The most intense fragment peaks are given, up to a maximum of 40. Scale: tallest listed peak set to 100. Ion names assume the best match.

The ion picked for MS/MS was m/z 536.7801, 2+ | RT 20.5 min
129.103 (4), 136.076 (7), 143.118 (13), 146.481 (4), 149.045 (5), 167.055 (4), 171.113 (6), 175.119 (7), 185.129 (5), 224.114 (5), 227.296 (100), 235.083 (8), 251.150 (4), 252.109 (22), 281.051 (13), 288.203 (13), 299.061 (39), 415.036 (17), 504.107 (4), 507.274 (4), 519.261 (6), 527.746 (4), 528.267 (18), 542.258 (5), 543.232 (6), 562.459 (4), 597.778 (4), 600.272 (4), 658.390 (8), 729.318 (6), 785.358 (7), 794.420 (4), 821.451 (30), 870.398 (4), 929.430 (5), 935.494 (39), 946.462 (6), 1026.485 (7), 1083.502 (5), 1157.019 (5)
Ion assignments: 175.12 (y1), 288.20 (y2), 658.39 (y5), 821.45 (y6), 935.49 (y7), 252.11 (b2), 543.23 (b4), 785.36 (b6), 235.08 (b2-NH3), 224.11 (a2), 528.27 (precursor-NH3^2), 136.08 (immonium Y)
Best match: HNYQLELR
Assignment confidence: 99%
Mods: none
Formula: C47H73N15O14
Calculated mass: 1071.5461 Da
Intensity explained: 37%
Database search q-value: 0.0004
From protein: HLA class II histocompatibility antigen, DQ beta 1 chain (HLA-DQB1, P01920)
Position in protein: 113-120
Species: Homo sapiens
Neutral mass: 1071.546 Da
Residues the ladder does not order: L5-E6
Probable second peptide in the scan: AVEVQGPSLESGDHGK/3 at m/z 537.26, with 171.11 (b2), 600.27 (y6), 729.32 (y7), 929.43 (y9), 1026.49 (y10), 1083.50 (y11)

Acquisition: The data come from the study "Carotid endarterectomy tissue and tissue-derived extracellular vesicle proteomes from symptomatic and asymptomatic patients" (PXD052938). Derived from Homo sapiens. Protein digestion was performed with trypsin. How were the spectra acquired? On Orbitrap Exploris 480, using HCD.